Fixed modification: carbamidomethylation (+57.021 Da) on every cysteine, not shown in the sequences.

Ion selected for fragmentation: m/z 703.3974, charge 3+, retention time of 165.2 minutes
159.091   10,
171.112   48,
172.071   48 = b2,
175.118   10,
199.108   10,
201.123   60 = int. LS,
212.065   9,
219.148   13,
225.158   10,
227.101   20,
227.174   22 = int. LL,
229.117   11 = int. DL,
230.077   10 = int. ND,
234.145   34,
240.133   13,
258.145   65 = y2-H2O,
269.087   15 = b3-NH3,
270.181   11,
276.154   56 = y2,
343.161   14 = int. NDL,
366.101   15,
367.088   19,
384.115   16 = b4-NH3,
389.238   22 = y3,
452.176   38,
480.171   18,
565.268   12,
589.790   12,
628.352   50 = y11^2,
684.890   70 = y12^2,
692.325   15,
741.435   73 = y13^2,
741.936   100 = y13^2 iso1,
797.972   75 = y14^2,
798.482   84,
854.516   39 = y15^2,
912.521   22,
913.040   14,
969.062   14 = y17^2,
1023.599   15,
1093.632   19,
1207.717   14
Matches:
1. GNNDLLLLSRPDVIQAIEK, 90%
Modified residues: none
Calculated mass: 2107.1637 Da
Error: +3.2 ppm
Matched intensity: 61%
Backbone bonds with an ion: 8 of 18
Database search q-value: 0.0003
Source protein: Methionine synthase (metH, Q9I2Q2)
Species: Pseudomonas aeruginosa
Measured neutral mass: 2107.170 Da
Residues whose order the peaks leave open: G1-N2, N3-D4, S9-A16, E18-K19

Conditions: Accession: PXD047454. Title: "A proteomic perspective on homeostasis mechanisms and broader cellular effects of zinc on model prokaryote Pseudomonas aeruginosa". Sample origin: Pseudomonas aeruginosa PAO1. Conditions of this sample: material: cells; medium: M9 minimal medium; time: 16 h (mid-log phase). Digestion was done with trypsin. Spectra were acquired on Q Exactive.